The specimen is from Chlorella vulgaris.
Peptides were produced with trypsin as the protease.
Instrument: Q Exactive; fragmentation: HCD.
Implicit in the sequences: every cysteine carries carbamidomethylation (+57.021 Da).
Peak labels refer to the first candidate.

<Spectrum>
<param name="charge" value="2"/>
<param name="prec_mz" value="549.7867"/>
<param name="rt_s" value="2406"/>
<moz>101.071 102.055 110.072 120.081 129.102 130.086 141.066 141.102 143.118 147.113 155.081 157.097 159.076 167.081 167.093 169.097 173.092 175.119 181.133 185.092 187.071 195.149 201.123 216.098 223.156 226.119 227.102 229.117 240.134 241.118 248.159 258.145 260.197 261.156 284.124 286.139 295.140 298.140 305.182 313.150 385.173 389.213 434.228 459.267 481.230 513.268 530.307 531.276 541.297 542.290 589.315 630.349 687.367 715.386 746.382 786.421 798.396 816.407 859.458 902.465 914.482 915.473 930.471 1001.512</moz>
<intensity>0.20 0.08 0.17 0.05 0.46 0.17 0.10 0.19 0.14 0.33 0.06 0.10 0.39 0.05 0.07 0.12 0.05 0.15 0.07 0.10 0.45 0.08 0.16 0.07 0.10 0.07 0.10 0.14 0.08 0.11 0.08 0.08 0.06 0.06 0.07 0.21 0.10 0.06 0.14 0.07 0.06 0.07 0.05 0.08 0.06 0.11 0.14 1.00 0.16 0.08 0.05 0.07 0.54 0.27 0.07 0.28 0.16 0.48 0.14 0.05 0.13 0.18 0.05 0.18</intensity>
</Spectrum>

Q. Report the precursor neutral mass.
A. The value is 1097.559 Da, the product of (m/z − 1.00728) and 2.

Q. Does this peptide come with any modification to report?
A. No, there is none to report.

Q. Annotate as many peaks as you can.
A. 175.119 y1; 459.267 y4; 530.307 y5; 715.386 y7; 786.421 y8; 914.482 y9; 1001.512 y10; 185.092 b2; 313.150 b3; 167.081 b2-H2O; 295.140 b3-H2O; 157.097 a2; 101.071 Q immonium

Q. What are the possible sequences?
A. PSQAGQAGVQR
Est. probability: 0.99